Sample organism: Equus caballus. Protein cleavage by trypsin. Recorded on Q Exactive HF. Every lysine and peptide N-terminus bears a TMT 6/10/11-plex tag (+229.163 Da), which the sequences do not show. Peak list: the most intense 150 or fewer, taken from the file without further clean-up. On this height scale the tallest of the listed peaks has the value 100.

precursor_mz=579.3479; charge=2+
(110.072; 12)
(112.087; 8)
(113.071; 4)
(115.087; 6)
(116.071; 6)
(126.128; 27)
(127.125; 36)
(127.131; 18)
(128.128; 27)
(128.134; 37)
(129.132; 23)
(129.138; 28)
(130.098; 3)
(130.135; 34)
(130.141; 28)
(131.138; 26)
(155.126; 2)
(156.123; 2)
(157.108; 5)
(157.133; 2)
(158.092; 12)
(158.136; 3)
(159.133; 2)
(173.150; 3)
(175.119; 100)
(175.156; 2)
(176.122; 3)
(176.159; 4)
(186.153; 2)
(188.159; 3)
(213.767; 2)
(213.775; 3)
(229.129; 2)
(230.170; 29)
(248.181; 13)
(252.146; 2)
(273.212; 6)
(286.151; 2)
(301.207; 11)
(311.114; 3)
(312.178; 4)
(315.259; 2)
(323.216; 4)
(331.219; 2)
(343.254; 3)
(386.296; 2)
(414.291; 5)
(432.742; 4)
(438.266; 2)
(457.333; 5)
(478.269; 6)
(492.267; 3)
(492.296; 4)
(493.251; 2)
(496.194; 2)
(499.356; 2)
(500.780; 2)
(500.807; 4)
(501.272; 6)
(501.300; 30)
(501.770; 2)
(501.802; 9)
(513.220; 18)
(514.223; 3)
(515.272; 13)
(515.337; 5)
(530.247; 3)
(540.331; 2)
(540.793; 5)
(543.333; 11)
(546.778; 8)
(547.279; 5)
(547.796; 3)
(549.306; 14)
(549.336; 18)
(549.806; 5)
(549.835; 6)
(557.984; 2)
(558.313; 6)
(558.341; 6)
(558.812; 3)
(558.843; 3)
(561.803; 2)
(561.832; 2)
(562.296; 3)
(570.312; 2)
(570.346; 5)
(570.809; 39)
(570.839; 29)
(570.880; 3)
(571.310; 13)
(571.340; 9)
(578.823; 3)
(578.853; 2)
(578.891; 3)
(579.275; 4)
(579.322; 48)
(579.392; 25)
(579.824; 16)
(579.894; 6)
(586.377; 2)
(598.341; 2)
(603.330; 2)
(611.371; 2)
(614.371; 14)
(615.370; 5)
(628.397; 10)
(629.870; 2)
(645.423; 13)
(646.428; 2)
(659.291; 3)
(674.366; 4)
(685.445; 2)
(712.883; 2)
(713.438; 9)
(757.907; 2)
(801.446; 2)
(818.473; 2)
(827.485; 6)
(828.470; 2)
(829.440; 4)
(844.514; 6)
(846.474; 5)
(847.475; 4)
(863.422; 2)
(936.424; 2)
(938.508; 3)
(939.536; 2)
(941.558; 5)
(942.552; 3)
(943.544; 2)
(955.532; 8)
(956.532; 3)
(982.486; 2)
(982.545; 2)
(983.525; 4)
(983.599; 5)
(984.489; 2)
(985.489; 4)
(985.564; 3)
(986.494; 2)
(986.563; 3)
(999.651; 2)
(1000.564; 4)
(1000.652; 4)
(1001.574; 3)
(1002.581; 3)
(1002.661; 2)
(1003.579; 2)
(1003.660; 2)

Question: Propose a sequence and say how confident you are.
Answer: {"ALEAVNRR": 0.99}

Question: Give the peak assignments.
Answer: 112.087 is immonium R-NH3, 126.128 is tag reporter, 127.125 is tag reporter, 127.131 is tag reporter, 128.128 is tag reporter, 128.134 is tag reporter, 129.132 is tag reporter, 129.138 is tag reporter, 130.135 is tag reporter, 130.141 is tag reporter, 131.138 is tag reporter, 157.108 is y1-H2O, 158.092 is y1-NH3, 175.119 is y1, 176.122 is y1 isotope, 230.170 is cleaved tag, 273.212 is a1, 301.207 is b1, 331.219 is y2, 386.296 is a2, 414.291 is b2, 492.296 is b7 2+, 515.337 is a3, 543.333 is b3, 570.346 is prec-H2O 2+, 570.839 is prec-NH3 2+, 571.340 is prec-NH3 2+ isotope, 586.377 is a4, 598.341 is y5-NH3, 614.371 is b4, 615.370 is b4 isotope, 685.445 is a5, 713.438 is b5, 827.485 is b6